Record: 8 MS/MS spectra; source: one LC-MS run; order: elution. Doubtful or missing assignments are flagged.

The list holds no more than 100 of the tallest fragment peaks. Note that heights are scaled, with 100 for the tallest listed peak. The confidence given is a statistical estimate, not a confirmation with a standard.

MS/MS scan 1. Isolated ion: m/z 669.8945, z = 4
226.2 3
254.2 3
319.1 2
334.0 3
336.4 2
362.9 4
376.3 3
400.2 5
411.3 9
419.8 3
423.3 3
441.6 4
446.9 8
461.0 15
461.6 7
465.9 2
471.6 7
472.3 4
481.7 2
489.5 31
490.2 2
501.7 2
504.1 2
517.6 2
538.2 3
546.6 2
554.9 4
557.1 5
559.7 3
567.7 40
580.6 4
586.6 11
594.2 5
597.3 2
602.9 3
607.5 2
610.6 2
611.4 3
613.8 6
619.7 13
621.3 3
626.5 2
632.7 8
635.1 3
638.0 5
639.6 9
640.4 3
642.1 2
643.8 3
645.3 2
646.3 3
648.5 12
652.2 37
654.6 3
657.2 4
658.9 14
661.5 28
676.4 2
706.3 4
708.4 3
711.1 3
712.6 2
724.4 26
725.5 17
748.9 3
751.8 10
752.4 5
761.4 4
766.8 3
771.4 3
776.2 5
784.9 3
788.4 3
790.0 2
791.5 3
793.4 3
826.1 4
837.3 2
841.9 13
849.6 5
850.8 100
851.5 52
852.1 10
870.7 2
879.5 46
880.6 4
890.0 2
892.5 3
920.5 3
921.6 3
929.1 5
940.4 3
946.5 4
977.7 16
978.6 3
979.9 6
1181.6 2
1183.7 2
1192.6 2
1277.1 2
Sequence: (+229.16)-VAAPVGPVGPTPTVLPMGAPVPR(+14.02)PR
Est. probability: 35%
Alternatives: something unlisted 65%
Matched peaks: y14²⁺ at 751.8, y16²⁺ at 850.8, y16³⁺ at 567.7, y17²⁺ at 879.5, y17³⁺ at 586.6, y18³⁺ at 619.7, b6 at 724.4, b7²⁺ at 411.3, b8²⁺ at 461.0, b9 at 977.7, b9²⁺ at 489.5, a5 at 639.6, y19³⁺ or y12²⁺ at 652.2, b16²⁺ or y16-H2O²⁺ at 841.9, b9 iso1 at 978.6

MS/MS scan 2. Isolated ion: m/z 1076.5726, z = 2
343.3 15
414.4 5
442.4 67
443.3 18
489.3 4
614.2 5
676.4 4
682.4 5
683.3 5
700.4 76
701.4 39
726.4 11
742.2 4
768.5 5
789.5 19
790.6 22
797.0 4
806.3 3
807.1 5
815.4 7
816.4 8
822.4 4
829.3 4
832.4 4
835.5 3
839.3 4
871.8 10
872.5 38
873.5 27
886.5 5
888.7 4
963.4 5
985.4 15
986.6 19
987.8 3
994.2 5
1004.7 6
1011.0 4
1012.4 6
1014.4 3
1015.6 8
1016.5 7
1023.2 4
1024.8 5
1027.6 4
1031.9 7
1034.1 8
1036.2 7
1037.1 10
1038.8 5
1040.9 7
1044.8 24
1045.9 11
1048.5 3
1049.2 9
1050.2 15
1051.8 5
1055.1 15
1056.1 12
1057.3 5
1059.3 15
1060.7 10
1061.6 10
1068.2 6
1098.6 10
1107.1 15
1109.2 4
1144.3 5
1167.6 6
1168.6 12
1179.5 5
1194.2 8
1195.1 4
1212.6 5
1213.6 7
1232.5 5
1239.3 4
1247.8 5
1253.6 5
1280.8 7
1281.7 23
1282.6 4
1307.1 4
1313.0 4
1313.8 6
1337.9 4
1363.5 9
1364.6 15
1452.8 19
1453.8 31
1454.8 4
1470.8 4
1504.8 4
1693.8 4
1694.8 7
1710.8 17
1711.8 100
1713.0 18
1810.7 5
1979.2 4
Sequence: (+229.16)-IVPHIC(+47.98)NLLGDPNSQVR
Est. probability: 90%
Calculated monoisotopic mass: 2151.1309 Da | Mass error: -0.1 ppm | Matched intensity: 38% | Organism: Homo sapiens | Stretches of unproven order: P3-H4, C6-N7, P12-N13, S14-R17
Matched peaks: y4 at 489.3, y6 at 700.4, y7 at 815.4, y8 at 872.5, y9 at 985.4, y10 at 1098.6, y12 at 1363.5, y15 at 1710.8, b1 at 343.3, b2 at 442.4, b4 at 676.4, b5 at 789.5, b8 at 1167.6, b9 at 1280.8, b10 at 1337.9, b11 at 1452.8, y6-NH3 at 683.3, y15-NH3 at 1693.8, a2 at 414.4, b2 iso1 at 443.3, y6 iso1 at 701.4, y8 iso1 at 873.5

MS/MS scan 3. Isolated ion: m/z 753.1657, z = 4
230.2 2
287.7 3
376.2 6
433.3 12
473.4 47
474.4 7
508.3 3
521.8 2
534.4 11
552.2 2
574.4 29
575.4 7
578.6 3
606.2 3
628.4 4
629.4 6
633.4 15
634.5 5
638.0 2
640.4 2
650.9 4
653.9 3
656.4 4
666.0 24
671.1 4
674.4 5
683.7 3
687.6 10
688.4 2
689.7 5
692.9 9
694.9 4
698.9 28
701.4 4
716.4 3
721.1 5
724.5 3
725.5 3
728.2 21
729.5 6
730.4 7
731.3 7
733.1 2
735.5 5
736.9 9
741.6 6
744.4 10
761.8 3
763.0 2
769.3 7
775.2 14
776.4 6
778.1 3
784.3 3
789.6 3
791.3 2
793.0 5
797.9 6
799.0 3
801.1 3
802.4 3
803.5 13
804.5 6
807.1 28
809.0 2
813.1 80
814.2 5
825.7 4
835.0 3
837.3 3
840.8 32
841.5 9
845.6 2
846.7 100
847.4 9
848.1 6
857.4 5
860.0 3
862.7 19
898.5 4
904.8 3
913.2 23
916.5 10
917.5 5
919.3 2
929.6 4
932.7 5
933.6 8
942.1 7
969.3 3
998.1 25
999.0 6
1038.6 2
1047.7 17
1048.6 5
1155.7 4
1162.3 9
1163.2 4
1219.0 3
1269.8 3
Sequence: (+229.16)-K(+229.16)LIDSLEW(+3.99)M(+15.99)DDGLVNDITPK(+229.16)
Est. probability: 80%
Alternatives: something unlisted 20%
Matched peaks: y1 at 376.2, y2 at 473.4, y3 at 574.4, y4 at 687.6, y5 at 802.4, y6 at 916.5, y18²⁺ at 1155.7, b11²⁺ at 913.2, b14²⁺ at 1047.7, b16²⁺ at 1162.3, b10-H2O²⁺ at 846.7, y15²⁺ or b13²⁺ at 998.1, y2 iso1 at 474.4, y3 iso1 at 575.4, y6 iso1 at 917.5

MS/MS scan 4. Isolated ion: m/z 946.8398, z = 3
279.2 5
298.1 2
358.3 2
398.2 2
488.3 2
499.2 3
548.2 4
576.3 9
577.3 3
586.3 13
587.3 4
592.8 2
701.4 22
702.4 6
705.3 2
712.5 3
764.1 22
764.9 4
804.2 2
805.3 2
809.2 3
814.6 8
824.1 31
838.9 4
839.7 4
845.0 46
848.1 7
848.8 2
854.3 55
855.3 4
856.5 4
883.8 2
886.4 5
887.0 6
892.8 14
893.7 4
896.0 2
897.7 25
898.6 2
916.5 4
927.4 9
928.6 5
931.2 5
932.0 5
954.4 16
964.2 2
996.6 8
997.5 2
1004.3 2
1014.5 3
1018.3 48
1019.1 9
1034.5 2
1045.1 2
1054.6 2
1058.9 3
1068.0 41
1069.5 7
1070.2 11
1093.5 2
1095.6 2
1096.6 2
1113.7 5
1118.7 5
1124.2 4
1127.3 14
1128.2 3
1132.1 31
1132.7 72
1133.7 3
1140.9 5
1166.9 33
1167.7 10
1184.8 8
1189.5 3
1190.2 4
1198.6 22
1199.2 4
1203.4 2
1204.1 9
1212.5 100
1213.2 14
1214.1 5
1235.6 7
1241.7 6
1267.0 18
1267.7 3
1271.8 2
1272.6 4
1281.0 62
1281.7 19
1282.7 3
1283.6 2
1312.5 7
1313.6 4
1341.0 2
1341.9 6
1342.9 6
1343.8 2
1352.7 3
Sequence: (+229.16)-QIDDILSVASVRPAVLQVEC(+57.02)HPY
Est. probability: 99%
Calculated monoisotopic mass: 2837.4949 Da | Mass error: +1.0 ppm | Matched intensity: 54% | Organism: Homo sapiens | Stretches of unproven order: I2-D3, A9-R12, P13-V15, P22-Y23
Matched peaks: y2 at 279.2, y4 at 576.3, y5 at 705.3, y6 at 804.2, y11 at 1312.5, y20²⁺ at 1127.3, b1 at 358.3, b3 at 586.3, b4 at 701.4, b5 at 814.6, b6 at 927.4, b7 at 1014.5, b8 at 1113.7, b12²⁺ at 764.1, b15²⁺ at 897.7, b16²⁺ at 954.4, b17²⁺ at 1018.3, b18²⁺ at 1068.0, b19²⁺ at 1132.1, b20²⁺ at 1212.5, b21²⁺ at 1281.0, b21³⁺ at 854.3, y10-NH3 at 1198.6, b7-H2O at 996.6, b8-H2O at 1095.6, b9-NH3 at 1167.7, y4 iso1 at 577.3, b3 iso1 at 587.3, b4 iso1 at 702.4, b6 iso1 at 928.6, y11 iso1 at 1313.6

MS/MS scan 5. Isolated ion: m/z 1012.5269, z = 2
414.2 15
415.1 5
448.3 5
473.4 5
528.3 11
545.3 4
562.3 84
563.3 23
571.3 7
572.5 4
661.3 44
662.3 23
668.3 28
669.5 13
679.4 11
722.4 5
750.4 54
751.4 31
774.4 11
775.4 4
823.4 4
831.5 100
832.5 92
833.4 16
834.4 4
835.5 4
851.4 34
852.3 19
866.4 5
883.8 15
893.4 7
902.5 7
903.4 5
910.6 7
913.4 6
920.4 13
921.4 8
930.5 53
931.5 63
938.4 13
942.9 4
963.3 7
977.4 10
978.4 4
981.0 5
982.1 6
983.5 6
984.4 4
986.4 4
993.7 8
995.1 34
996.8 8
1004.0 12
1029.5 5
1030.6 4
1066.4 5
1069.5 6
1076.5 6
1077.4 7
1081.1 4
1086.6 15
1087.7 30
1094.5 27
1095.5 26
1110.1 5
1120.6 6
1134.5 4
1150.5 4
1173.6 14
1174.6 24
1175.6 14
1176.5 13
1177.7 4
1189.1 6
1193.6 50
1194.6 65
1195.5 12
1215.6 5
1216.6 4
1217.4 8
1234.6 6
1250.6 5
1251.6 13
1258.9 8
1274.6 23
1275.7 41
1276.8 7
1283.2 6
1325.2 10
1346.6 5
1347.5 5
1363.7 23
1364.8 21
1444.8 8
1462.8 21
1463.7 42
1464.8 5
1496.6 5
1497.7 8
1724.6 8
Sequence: (+229.16)-AINC(+47.98)ATSGVVGLVNC(+57.02)LR
Est. probability: 90%
Calculated monoisotopic mass: 2023.0393 Da | Mass error: -0.0 ppm | Matched intensity: 49% | Organism: Homo sapiens | Stretches of unproven order: A1-I2, C15-R17
Matched peaks: y3 at 448.3, y4 at 562.3, y5 at 661.3, y6 at 774.4, y7 at 831.5, y8 at 930.5, y9 at 1029.5, y10 at 1086.6, y11 at 1173.6, y12 at 1274.6, y14 at 1496.6, b2 at 414.2, b3 at 528.3, b4 at 679.4, b5 at 750.4, b6 at 851.4, b7 at 938.4, b9 at 1094.5, b10 at 1193.6, b11 at 1250.6, b12 at 1363.7, b13 at 1462.8, y8-NH3 at 913.4, y10-NH3 at 1069.5, b7-H2O at 920.4, b8-H2O at 977.4, b9-H2O at 1076.5, b9-NH3 at 1077.4, b12-NH3 at 1346.6, b13-H2O at 1444.8, a5 at 722.4, a6 at 823.4, b2 iso1 at 415.1, y4 iso1 at 563.3, b5 iso1 at 751.4, y6 iso1 at 775.4, b6 iso1 at 852.3, b12-NH3 iso1 at 1347.5, b12 iso1 at 1364.8

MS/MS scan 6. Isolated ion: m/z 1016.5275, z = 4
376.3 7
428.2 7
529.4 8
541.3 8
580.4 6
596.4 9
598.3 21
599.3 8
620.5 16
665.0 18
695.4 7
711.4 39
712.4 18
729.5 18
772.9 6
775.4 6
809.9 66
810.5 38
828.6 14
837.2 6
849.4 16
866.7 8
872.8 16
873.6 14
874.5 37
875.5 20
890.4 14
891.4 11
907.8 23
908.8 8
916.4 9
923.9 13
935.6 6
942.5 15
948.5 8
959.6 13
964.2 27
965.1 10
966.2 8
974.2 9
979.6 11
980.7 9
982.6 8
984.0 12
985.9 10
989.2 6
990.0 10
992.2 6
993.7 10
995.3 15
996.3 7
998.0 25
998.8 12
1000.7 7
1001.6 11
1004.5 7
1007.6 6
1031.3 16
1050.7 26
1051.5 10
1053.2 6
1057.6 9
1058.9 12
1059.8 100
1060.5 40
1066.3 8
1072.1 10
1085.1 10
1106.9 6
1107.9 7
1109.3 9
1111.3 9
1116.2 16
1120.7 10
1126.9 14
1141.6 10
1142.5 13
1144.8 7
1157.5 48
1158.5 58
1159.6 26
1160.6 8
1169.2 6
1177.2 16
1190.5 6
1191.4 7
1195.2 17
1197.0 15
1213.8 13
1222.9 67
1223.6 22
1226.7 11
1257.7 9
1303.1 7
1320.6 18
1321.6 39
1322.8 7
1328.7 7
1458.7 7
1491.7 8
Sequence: (+229.16)-LITQMQLSLAESEASLGNTNIPASDHYVGPN(+0.98)GFK(+229.16) as its M+1 isotope
Est. probability: 50%
Alternatives: something unlisted 50%
Matched peaks: y1 at 376.3, y3 at 580.4, y4 at 695.4, y6 at 849.4, y7 at 948.5, y13²⁺ at 809.9, y14²⁺ at 866.7, y16²⁺ at 974.2, y17²⁺ at 1031.3, y18²⁺ at 1059.8, y19²⁺ at 1116.2, y21²⁺ at 1195.2, y23²⁺ at 1303.1, b7 at 1057.6, b8 at 1144.8, b9 at 1257.7, b10 at 1328.7, b17²⁺ at 1001.6, b18²⁺ at 1058.9, b19²⁺ at 1109.3, b21²⁺ at 1222.9, y5-NH3 at 775.4, b21-H2O²⁺ at 1213.8, a2 at 428.2, a3 or b7²⁺ at 529.4

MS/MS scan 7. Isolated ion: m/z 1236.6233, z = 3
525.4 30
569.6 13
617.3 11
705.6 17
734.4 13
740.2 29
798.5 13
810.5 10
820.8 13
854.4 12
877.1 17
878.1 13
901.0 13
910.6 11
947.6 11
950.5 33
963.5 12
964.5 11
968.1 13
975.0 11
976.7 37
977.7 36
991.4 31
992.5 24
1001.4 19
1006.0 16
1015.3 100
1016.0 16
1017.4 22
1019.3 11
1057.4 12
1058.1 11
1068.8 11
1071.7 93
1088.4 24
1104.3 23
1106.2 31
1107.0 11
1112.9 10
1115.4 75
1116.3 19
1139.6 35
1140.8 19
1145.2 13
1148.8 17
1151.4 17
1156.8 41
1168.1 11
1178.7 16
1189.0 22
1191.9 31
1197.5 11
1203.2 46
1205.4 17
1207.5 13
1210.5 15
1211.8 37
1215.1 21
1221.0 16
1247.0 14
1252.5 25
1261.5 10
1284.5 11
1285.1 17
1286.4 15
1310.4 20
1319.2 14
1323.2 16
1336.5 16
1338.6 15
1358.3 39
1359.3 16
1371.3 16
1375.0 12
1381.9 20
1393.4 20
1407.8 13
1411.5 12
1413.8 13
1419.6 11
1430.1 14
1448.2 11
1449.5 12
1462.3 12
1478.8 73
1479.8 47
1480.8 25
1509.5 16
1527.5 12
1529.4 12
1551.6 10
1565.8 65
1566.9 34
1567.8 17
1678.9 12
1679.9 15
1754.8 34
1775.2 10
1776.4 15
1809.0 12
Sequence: (+229.16)-EFAYGGHPYPFSGIFEISPGNASELGETFK(+229.16) as its M+1 isotope
Est. probability: 85%
Alternatives: (+229.16)-EFAYGGHPYPFSGIFEISPGN(+0.98)ASELGETFK(+229.16) 10%
The 1 Da shift has two readings: isotope or deamidation.
Calculated monoisotopic mass: 3705.8397 Da | Matched intensity: 38% | Organism: Homo sapiens | Stretches of unproven order: E1-G6, Y9-I14, P19-G20, S23-L25, G26-K30
Matched peaks, taking the likeliest candidate: y5 at 810.5, y8 at 1139.6, y9 at 1210.5, y12 at 1478.8, y13 at 1565.8, y14 at 1678.9, y22²⁺ at 1310.4, b6 at 854.4, b7 at 991.4, b8 at 1088.4, b14²⁺ at 877.1, b15²⁺ at 950.5, b16²⁺ at 1015.3, b17²⁺ at 1071.7, b18²⁺ at 1115.4, b20²⁺ at 1191.9, b25²⁺ at 1449.5, b4 or y12²⁺ at 740.2, b18-H2O²⁺ or y19²⁺ at 1106.2, b7 iso1 at 992.5, y12 iso1 at 1479.8, y13 iso1 at 1566.9

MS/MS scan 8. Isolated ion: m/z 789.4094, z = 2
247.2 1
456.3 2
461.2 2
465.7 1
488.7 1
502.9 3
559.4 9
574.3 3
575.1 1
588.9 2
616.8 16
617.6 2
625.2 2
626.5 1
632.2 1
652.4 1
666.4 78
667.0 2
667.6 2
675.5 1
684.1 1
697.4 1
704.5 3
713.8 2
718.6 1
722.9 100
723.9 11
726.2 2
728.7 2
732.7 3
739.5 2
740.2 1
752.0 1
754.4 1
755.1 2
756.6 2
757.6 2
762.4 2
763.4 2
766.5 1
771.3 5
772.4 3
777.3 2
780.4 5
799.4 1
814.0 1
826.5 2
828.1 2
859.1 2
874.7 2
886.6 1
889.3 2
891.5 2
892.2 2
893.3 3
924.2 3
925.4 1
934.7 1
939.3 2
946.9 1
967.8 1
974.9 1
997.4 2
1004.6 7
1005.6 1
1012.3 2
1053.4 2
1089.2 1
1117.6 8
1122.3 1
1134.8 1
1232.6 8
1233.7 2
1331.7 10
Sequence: (+229.16)-LIC(+57.02)C(+57.02)DILDVLD
Est. probability: 90%
Calculated monoisotopic mass: 1576.8044 Da | Mass error: -0.1 ppm | Matched intensity: 14% | Organism: Homo sapiens | Stretches of unproven order: L1-I2, C3-I6, L10-D11
Matched peaks: y4 at 461.2, y5 at 574.3, b2 at 456.3, b6 at 1004.6, b7 at 1117.6, b8 at 1232.6, b9 at 1331.7, precursor-H2O²⁺ at 780.4, y5 iso1 at 575.1, b6 iso1 at 1005.6, b8 iso1 at 1233.7

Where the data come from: Species: Homo sapiens. The sample: fraction: 17. Digestion enzyme: trypsin. MS/MS on Orbitrap Fusion Lumos, fragmentation by CID. Expect fragment mass errors of up to 0.5 m/z.